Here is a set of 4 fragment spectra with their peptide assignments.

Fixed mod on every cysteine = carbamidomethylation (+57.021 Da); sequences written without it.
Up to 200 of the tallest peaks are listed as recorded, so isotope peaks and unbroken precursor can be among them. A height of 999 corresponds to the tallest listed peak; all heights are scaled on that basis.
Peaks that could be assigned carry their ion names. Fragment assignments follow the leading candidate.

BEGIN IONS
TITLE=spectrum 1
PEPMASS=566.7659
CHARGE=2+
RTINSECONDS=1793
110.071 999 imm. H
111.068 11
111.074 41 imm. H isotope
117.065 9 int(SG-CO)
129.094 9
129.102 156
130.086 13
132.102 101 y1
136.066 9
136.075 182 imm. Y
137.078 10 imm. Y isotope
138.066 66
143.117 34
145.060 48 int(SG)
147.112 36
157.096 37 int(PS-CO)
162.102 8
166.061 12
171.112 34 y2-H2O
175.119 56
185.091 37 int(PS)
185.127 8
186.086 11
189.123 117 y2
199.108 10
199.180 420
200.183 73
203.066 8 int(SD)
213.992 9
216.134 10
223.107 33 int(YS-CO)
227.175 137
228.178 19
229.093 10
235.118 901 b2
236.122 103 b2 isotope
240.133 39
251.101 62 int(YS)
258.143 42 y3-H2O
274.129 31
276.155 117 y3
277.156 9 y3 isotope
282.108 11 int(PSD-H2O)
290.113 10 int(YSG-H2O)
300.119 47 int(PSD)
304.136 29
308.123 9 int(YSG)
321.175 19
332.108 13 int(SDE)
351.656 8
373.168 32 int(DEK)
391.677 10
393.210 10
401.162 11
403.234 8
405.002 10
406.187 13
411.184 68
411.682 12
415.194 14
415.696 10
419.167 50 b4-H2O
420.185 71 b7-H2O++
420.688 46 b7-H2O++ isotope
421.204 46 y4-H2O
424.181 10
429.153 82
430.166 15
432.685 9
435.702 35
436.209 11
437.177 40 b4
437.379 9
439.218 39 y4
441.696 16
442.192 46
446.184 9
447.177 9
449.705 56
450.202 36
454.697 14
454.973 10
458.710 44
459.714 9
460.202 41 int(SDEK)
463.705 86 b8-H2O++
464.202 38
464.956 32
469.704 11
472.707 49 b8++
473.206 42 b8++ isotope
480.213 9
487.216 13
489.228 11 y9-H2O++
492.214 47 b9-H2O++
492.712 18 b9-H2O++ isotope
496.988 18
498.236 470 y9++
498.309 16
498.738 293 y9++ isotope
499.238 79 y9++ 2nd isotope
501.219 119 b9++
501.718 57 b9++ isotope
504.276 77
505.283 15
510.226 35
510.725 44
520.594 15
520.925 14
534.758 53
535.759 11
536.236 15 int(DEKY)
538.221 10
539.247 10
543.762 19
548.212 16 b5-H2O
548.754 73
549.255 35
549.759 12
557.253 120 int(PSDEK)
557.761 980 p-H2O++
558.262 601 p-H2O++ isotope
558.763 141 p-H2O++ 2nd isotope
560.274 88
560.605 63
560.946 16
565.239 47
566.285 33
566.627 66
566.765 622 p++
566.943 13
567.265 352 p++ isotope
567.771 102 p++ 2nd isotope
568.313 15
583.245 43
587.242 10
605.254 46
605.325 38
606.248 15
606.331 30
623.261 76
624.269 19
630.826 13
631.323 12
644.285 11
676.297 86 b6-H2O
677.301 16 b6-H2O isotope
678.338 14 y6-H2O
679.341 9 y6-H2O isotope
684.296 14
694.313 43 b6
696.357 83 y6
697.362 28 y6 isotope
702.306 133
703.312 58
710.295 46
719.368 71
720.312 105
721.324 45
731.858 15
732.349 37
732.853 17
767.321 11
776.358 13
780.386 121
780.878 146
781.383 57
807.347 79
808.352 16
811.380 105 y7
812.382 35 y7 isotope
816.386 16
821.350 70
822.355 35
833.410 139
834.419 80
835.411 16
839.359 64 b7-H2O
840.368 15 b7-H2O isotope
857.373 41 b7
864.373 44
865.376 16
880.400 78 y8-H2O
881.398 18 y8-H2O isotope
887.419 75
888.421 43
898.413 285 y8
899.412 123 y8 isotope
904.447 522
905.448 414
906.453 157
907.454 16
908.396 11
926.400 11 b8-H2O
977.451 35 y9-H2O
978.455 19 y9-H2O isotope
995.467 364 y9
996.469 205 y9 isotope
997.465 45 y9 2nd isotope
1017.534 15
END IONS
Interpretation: HPSDEKYSGL, 0.99
Mods: none
Monoisotopic mass: 1131.5197 Da
Explained intensity: 62%
Protein match: Uncharacterized protein KIAA1143 (KIAA1143, Q96AT1)
Organism: Homo sapiens
Neutral mass: 1131.517 Da

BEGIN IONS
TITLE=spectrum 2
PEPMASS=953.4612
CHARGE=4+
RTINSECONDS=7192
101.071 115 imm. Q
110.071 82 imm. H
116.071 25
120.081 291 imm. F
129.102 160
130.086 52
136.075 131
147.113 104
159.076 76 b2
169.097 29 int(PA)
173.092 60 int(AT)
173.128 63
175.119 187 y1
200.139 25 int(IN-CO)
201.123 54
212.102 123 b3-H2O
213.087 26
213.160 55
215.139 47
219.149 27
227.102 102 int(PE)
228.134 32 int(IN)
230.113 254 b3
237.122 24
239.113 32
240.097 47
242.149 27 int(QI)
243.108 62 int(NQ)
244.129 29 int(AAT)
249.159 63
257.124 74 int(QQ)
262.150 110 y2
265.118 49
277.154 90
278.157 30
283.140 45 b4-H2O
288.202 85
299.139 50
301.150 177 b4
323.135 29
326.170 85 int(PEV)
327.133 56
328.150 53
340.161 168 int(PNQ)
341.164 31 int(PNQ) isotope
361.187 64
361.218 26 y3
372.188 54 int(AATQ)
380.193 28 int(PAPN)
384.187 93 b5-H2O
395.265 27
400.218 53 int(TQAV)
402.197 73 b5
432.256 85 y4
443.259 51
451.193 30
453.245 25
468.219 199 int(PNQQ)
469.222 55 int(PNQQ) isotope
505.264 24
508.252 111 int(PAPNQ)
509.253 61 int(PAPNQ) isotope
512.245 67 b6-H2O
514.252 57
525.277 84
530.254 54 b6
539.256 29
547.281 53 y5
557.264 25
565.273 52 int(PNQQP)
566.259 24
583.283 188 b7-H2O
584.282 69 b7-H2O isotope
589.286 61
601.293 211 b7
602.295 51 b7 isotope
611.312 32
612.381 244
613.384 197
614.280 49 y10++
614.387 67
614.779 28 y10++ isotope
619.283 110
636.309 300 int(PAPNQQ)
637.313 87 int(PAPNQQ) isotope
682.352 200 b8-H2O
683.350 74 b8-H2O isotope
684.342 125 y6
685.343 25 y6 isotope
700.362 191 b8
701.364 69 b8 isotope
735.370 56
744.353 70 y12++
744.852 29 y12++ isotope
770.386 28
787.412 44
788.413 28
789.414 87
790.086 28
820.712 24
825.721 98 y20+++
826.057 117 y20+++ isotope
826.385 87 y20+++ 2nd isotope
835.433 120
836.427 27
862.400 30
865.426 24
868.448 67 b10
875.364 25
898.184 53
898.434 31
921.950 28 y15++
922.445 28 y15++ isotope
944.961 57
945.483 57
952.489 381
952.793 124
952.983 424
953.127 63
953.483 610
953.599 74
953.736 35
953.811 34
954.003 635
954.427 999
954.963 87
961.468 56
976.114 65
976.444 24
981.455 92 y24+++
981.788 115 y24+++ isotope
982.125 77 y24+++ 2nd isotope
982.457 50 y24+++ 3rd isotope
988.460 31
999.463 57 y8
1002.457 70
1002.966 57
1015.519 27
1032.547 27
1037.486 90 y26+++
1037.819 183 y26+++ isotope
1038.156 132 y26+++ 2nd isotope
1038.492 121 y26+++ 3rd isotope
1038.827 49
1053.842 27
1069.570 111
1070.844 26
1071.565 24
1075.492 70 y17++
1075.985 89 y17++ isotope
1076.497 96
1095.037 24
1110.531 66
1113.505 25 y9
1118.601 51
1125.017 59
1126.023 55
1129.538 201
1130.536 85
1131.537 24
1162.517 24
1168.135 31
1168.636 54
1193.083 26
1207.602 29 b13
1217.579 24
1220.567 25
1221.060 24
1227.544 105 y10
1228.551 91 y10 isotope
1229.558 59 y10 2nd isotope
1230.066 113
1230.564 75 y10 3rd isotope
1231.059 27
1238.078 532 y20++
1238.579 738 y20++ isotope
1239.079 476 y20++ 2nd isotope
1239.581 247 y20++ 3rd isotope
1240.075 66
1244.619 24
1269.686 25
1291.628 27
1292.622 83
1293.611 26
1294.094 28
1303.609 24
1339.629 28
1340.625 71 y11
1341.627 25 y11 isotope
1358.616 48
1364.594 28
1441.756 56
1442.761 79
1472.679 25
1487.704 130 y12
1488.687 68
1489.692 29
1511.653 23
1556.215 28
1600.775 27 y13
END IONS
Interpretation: SAAATQAVPAPNQQPEVFCNQIFINNEWHDAVSR with an M+1 precursor, 0.90
Mods: only the fixed ones
Monoisotopic mass: 3808.8016 Da
Explained intensity: 50%
Protein match: Aldehyde dehydrogenase, mitochondrial (ALDH2, P05091)
Organism: Homo sapiens
Neutral mass: 3809.816 Da (M+1 peak)

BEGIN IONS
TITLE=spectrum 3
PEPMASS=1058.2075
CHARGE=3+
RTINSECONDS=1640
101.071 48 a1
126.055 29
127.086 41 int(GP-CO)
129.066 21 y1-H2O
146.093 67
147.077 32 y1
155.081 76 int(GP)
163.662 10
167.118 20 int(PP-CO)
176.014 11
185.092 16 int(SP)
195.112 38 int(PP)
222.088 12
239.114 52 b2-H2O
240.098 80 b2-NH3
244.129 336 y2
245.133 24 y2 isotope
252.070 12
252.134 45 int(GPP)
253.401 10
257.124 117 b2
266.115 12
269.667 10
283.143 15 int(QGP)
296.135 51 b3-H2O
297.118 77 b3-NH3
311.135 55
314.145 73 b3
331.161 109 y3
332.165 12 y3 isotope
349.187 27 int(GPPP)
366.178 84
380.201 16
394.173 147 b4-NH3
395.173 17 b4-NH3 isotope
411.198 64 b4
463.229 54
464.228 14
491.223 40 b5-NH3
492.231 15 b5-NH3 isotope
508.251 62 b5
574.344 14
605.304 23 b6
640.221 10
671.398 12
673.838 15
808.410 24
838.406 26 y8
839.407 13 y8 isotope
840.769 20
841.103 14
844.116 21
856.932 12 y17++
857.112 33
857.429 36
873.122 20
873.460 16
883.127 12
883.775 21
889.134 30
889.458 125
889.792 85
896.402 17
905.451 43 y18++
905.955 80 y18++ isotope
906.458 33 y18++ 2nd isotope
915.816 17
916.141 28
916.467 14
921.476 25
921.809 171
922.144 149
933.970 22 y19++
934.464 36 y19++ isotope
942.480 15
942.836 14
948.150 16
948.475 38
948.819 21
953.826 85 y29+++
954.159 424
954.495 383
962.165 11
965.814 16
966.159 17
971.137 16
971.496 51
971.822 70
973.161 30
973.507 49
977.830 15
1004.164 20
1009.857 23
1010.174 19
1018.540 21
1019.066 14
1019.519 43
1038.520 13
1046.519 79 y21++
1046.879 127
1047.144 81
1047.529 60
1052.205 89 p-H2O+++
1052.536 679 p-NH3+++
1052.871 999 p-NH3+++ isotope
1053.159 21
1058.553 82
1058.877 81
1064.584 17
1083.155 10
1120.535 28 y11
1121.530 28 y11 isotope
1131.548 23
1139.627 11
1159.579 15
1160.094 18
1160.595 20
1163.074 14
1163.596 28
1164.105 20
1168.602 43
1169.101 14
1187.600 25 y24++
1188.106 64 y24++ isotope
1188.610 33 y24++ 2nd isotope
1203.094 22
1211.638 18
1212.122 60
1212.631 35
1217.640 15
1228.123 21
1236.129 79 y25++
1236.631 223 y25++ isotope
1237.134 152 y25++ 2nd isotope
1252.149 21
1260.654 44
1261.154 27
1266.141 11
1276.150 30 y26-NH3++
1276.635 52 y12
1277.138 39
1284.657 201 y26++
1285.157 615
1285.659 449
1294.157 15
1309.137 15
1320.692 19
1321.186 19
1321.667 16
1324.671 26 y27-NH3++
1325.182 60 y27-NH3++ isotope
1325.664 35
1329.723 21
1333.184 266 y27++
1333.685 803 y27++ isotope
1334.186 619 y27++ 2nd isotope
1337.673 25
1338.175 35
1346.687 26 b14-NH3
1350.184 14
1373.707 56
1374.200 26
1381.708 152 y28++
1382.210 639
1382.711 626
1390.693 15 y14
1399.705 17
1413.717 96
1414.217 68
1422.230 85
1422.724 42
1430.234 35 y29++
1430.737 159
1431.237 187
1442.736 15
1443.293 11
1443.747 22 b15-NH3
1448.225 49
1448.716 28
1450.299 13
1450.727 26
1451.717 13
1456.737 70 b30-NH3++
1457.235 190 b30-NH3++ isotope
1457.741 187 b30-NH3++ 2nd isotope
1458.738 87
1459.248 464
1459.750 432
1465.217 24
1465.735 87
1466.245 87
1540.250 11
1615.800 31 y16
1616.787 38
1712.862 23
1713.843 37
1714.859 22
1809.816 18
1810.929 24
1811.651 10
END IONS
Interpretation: QQGPPPPPPGKPQGPPPQGGRPQGPPQGQSPQ, 0.99
Mods: none
Monoisotopic mass: 3171.5962 Da
Explained intensity: 46%
Protein match: Salivary acidic proline-rich phosphoprotein 1/2 (PRH1, P02810)
Organism: Homo sapiens
Neutral mass: 3171.601 Da

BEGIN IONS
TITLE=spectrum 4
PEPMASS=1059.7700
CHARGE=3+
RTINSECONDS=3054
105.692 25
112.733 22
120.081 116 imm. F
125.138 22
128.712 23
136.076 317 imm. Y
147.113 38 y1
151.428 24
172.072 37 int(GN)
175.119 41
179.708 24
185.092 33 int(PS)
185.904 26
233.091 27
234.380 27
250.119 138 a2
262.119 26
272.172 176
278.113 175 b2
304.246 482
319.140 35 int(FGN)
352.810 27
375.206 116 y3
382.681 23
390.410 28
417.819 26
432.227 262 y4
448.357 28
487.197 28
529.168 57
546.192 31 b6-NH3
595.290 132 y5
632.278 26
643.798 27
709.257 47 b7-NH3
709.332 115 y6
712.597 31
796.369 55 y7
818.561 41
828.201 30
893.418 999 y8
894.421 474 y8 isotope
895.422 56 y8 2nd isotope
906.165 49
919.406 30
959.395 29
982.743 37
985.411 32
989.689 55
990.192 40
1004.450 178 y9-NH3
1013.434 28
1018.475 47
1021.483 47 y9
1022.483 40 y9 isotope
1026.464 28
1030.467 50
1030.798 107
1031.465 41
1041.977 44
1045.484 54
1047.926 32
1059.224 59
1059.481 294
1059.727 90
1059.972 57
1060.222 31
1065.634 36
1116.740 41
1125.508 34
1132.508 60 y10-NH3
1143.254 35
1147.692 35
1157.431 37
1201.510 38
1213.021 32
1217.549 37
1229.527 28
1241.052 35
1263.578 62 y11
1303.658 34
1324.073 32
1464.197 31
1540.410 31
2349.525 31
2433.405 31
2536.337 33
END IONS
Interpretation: NYGGGNYGSGNYNDFGNYNQQPSNYGPMK, 0.90
Mods: none
Monoisotopic mass: 3176.2955 Da
Explained intensity: 53%
Protein match: Heterogeneous nuclear ribonucleoproteins A2/B1 (HNRNPA2B1, P22626)
Organism: Homo sapiens
Neutral mass: 3176.288 Da

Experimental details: organism=Homo sapiens. Frag. method: HCD.